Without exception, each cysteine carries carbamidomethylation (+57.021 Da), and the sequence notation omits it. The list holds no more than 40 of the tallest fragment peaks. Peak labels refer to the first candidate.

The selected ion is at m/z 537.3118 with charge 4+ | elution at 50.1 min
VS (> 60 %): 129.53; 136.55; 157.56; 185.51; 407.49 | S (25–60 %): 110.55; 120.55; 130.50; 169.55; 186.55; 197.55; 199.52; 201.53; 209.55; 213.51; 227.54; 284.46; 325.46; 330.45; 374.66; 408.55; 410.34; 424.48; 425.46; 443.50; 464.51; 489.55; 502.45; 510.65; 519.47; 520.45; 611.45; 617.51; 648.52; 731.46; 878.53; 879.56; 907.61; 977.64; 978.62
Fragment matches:
y3+: 407.49
y5+: 648.52
y7+: 878.53
y8+: 977.64
y8++: 489.55
b4+: 520.45
b5+: 617.51
y7+ isotope: 879.56
y8+ isotope: 978.62
Shortlist: {"LDKYPLNVLIVDDIKPYK": 0.90}
PTMs: none
Theoretical neutral mass: 2145.2085 Da
Mass error: +4.4 ppm
Cleavages seen: 6 of 17
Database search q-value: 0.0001
Protein: Altronate oxidoreductase (uxaB, P0A6L8)
Taxon: Escherichia coli

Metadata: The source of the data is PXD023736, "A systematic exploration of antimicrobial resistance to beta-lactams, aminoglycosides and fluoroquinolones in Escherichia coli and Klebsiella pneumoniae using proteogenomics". The sample derives from Escherichia coli. The proteins were cleaved with trypsin. Instrument = Orbitrap Fusion Lumos; fragmentation = HCD. Fragment m/z values are accurate only to about 0.5.